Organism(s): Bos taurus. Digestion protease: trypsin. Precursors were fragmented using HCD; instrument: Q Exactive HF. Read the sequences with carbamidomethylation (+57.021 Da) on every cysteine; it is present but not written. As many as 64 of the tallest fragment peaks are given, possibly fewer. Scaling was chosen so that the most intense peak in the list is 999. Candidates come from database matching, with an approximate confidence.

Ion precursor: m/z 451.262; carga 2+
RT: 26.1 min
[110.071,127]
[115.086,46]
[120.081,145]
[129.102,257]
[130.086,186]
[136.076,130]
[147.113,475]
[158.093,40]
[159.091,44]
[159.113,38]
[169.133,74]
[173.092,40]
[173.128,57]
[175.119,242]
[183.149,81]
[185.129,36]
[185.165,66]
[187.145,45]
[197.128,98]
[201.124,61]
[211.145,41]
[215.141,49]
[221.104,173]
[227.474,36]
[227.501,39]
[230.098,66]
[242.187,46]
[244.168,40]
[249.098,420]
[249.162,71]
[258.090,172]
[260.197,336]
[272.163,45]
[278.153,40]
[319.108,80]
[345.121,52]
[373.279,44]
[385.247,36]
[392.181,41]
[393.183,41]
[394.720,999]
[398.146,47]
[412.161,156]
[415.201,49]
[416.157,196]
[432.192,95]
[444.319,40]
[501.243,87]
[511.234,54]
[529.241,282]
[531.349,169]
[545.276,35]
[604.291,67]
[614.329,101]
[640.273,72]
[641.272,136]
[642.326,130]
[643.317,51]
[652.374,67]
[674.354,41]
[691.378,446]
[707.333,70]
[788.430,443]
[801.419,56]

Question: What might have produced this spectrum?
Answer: IPCSALLK, 99%

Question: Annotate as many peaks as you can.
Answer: y1 +K at 147.113, y2 +L at 260.197, y3 +L at 373.279, y4 +A at 444.319, y5 +S at 531.349, y6 +C at 691.378, y7 +P at 788.430, y7(2+) at 394.720, b2 +IP at 211.145, b5 +CSA at 529.241, b6 +L at 642.326, y1-18 at 129.102, y1-17 at 130.086, y2-18 at 242.187, y6-17 at 674.354, b5-18 at 511.234, a2 at 183.149, a6 at 614.329, internal AL at 185.129, internal PC at 258.090, internal CSA at 319.108, internal PCS at 345.121, internal SALL at 385.247, internal PCSA at 416.157, internal CSAL at 432.192

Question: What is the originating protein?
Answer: Lysozyme C, milk isozyme (Q6B411), residues 97 to 104; it is shared, with other genes numbering 1.

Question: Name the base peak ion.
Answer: The ion observed at m/z 394.720 is y7(2+). It represents the last 7 residues (PCSALLK), charge 2+.